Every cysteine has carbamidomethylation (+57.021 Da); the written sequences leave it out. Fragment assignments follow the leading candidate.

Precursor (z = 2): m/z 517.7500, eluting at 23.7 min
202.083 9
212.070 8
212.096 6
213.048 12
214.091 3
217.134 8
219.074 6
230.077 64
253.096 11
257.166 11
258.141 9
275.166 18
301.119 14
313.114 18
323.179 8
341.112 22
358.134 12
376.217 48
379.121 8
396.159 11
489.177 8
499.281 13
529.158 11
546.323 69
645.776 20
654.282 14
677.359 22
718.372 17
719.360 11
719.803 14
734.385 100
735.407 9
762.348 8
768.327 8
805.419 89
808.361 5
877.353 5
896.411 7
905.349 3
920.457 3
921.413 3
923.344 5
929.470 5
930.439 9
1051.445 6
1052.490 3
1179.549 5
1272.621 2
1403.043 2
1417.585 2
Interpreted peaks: 275.166 = y2, 376.217 = y3, 546.323 = y5, 677.359 = y6, 734.385 = y7, 805.419 = y8, 230.077 = b2, 301.119 = b3, 358.134 = b4, 489.177 = b5, 258.141 = y2-NH3, 212.070 = b2-H2O, 213.048 = b2-NH3, 341.112 = b4-NH3, 202.083 = a2
Candidate: DNAGMGITQK (0.99)
Modifications: none | Error: -0.8 ppm | Share of listed intensity explained: 65% | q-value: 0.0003 | Observed mass: 1033.485 Da

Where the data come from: The analysed material came from Oncorhynchus mykiss. The peptides result from digestion with trypsin. The instrument was TripleTOF 5600.